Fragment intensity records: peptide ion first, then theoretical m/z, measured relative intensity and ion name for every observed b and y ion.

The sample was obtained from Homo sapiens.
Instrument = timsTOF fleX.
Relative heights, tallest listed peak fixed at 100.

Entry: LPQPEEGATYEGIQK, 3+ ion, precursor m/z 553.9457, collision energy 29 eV
838.430|100.00 = y7;
909.468|69.68 = y8;
966.489|68.55 = y9;
694.341|65.19 = b6;
737.383|58.45 = y6;
822.399|50.59 = b8;
1086.510|43.82 = b10;
923.447|34.84 = b9

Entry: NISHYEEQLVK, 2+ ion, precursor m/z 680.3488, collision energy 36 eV
1001.432|100.00 = b8;
873.374|88.38 = b7;
1114.516|81.40 = b9;
1132.563|74.41 = y9;
1045.531|69.78 = y8;
908.472|51.17 = y7

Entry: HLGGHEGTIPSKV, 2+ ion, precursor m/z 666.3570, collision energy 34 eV
1081.564|100.00 = y11;
789.364|72.22 = b8;
902.448|70.36 = b9;
830.462|57.42 = y8;
967.521|38.89 = y9;
1194.648|18.52 = y12